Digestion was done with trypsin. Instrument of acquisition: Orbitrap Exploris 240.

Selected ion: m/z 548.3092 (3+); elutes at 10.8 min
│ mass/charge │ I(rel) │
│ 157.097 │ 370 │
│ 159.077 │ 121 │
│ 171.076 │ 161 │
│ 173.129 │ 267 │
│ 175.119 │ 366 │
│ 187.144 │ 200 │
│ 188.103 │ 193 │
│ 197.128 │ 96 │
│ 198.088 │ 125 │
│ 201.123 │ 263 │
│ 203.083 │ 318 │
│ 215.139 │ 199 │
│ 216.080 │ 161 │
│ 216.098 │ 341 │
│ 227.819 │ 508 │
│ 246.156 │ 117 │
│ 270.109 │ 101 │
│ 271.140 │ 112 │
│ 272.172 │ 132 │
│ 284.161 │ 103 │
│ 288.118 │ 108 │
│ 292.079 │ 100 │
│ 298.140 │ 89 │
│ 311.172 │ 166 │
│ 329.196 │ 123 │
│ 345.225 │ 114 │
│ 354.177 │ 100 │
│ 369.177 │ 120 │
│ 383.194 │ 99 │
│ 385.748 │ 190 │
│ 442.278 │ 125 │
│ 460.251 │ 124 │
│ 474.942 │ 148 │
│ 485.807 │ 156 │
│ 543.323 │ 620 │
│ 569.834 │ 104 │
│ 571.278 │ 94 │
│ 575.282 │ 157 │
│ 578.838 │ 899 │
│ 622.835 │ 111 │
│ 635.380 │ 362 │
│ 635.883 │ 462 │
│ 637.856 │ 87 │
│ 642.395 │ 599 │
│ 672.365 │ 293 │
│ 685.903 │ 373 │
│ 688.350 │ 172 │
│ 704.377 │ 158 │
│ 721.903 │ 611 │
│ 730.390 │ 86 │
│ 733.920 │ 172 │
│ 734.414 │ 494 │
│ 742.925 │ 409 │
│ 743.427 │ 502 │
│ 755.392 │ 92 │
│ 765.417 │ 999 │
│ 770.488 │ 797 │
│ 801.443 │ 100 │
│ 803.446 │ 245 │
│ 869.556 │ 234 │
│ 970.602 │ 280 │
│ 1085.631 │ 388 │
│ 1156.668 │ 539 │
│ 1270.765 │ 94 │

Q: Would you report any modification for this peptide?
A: The answer is no.

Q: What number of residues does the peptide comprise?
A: Its length is 15 residues.

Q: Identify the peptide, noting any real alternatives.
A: ISVVTRADLLDDAVR
Probability correct: 99%

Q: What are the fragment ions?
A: a2+ = 173.13; y1+ = 175.12; b2+ = 201.12; int(TRA) = 329.20; y3+ = 345.23; y4+ = 460.25; y5+ = 575.28; y11++ = 622.84; y12++ = 672.37; y13++ = 721.90; y14++ = 765.42; y7+ = 801.44

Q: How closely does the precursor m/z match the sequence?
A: We calculate m/z 548.3089, so the error is +0.5 ppm.